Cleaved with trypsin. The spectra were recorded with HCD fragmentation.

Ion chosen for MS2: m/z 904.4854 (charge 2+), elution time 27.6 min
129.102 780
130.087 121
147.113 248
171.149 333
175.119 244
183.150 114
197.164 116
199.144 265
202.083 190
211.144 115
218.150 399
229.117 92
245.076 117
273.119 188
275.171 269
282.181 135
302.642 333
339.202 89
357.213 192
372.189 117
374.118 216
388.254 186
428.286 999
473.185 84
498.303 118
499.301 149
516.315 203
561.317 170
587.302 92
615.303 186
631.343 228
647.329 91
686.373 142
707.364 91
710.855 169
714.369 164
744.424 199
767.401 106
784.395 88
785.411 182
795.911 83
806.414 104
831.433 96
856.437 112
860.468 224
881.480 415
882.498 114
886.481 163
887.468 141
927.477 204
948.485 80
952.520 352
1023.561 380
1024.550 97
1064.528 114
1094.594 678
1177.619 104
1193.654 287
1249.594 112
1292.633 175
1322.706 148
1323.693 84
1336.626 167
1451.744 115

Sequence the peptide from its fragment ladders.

The precursor sits at m/z 904.4854 with charge 2+, so the neutral mass is 1806.956 Da.

Beginning at water plus a proton (19.018), read the y ions from the C-terminus:
y1 147.113: +128.095 = K
y2 218.150: +71.037 = A
y3 275.171: +57.021 = G
y4 388.254: +113.083 = L/I
y5 516.315: +128.061 = Q
y6 631.343: +115.028 = D
y7 744.424: +113.081 = L/I
y8 881.480: +137.056 = H
y9 952.520: +71.040 = A
y10 1023.561: +71.041 = A
y11 1094.594: +71.033 = A
y12 1193.654: +99.060 = V
y13 1322.706: +129.052 = E
y14 1451.744: +129.038 = E
From the last y ion to the intact peptide (MH+): 356.22 = an open gap

b ions: N-terminus first, starting mass one proton (1.007):
b(n) 357.213: +356.206 = an open gap
b(n) 615.303: +258.090 = perhaps E + E
b(n) 714.369: +99.066 = V
b(n) 785.411: +71.042 = A
b(n) 856.437: +71.026 = A
b(n) 927.477: +71.040 = A
b(n) 1064.528: +137.051 = H
b(n) 1177.619: +113.091 = L/I
b(n) 1292.633: +115.014 = D

So far the sequence reads [356.206]EEVAAAHLDQLGAK, with masses in place of the unread parts. L is written for L/I.

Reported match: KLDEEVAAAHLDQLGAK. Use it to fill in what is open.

KLD weighs 356.206, for the gap of 356.206.
Its calculated mass is 1806.948 Da, and the precursor gives 1806.956.

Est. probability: 99%
Assignments: y1-H2O at 129.102; y1-NH3 at 130.087; y1 at 147.113; y2 at 218.150; internal-LD at 229.117; internal-DE at 245.076; y3 at 275.171; b3-H2O at 339.202; b3 at 357.213; internal-DEE at 374.118; y4 at 388.254; internal-DEEV at 473.185; y5 at 516.315; a5 at 587.302; b5 at 615.303; y6 at 631.343; a6 at 686.373; b13++ at 710.855; b6 at 714.369; y7 at 744.424; b14++ at 767.401; b7 at 785.411; b15++ at 795.911; b16++ at 831.433; b8 at 856.437; y8 at 881.480; b9 at 927.477; y9 at 952.520; y10 at 1023.561; b10 at 1064.528; y11 at 1094.594; b11 at 1177.619; y12 at 1193.654; b12 at 1292.633; y13 at 1322.706; y14 at 1451.744